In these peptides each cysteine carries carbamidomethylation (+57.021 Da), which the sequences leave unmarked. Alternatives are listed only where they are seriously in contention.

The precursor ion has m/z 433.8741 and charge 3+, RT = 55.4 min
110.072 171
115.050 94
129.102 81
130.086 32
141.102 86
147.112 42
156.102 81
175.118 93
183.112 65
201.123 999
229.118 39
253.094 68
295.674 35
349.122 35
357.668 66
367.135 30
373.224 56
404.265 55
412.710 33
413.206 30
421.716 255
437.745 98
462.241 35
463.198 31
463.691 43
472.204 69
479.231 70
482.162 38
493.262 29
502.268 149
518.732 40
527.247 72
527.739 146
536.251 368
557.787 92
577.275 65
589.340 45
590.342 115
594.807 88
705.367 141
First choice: DINDHDWTRK (99%)
Mods: none
Calculated monoisotopic mass: 1298.6004 Da
Precursor error: +0.1 ppm
Protein: Semenogelin-2 (SEMG2, Q02383)
Position in protein: 72-81
Neutral mass: 1298.600 Da
Stretches of unproven order: D1-I2, T8-R9
Interpreted peaks:
110.072 171 imm. H
115.050 94 ?
129.102 81 y1-H2O
130.086 32 y1-NH3
141.102 86 ?
147.112 42 y1
156.102 81 ?
175.118 93 ?
183.112 65 ?
201.123 999 a2
229.118 39 b2
253.094 68 int. DH
295.674 35 y4++
349.122 35 ?
357.668 66 ?
367.135 30 int. NDH
373.224 56 ?
404.265 55 y3
412.710 33 y6-H2O++
413.206 30 y6-NH3++
421.716 255 y6++
437.745 98 ?
462.241 35 ?
463.198 31 ?
463.691 43 ?
472.204 69 ?
479.231 70 y7++
482.162 38 int. NDHD
493.262 29 ?
502.268 149 ?
518.732 40 ?
527.247 72 y8-H2O++
527.739 146 y8-NH3++
536.251 368 y8++
557.787 92 ?
577.275 65 ?
589.340 45 ?
590.342 115 y4
594.807 88 ?
705.367 141 y5

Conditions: Sample: Homo sapiens. Conditions of this sample: strain: primary erythroid progenitor (CFU-E) cells; material: whole cell lysate; clinical group: healthy donor; treatment: unstimulated, growth factor deprived; method: label-free LC-MS/MS, Q Exactive. The technique used to fragment the peptides was HCD.